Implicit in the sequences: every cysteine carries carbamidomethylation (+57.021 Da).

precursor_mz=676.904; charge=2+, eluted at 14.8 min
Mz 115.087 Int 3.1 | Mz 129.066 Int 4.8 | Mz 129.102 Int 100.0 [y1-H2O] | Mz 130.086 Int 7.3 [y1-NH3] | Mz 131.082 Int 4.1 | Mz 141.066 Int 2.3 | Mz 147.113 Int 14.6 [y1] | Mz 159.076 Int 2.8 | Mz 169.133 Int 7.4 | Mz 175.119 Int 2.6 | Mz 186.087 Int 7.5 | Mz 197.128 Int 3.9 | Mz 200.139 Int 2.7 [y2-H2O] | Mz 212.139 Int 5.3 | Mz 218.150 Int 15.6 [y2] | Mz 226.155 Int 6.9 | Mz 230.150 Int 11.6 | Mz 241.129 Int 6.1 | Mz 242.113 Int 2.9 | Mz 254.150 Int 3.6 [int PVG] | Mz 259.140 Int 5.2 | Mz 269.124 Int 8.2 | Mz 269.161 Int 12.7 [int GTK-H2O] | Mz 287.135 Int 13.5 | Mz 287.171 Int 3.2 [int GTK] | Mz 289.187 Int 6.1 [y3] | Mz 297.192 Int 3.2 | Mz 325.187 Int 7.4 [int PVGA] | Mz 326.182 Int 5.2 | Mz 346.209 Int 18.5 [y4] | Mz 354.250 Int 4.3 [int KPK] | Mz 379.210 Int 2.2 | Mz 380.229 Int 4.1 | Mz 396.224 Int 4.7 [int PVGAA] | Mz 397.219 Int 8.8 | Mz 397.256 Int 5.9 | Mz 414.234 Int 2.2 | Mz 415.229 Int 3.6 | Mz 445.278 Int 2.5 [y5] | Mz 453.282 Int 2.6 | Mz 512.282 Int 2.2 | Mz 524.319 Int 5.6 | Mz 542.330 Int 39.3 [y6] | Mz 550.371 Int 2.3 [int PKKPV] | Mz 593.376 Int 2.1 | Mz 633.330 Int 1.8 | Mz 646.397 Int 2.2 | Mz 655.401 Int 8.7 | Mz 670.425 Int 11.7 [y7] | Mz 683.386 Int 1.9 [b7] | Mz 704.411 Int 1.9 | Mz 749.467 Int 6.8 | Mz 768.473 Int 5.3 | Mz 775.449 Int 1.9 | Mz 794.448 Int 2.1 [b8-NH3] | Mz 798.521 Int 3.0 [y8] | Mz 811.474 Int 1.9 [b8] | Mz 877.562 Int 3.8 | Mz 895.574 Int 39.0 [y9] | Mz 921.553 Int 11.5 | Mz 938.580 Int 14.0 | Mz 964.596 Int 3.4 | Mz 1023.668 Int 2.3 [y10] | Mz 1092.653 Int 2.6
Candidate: [+43.0058]-AGGTKPKKPVGAAK
Match probability: 85%
Also possible: AGGTKPK[+43.0058]KPVGAAK, 15%
These differ only in where the modification sits.
Calculated monoisotopic mass: 1351.7936 Da | Intensity explained: 59% | Backbone bonds with an ion: 10 of 13 | Source protein: Histone H1.2 (H1-2, P16403) | Residues: 123-136 | Residues the ladder does not order: A1-T4

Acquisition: The sample material stems from Homo sapiens. Digestion enzyme: trypsin. Which fragmentation method? HCD.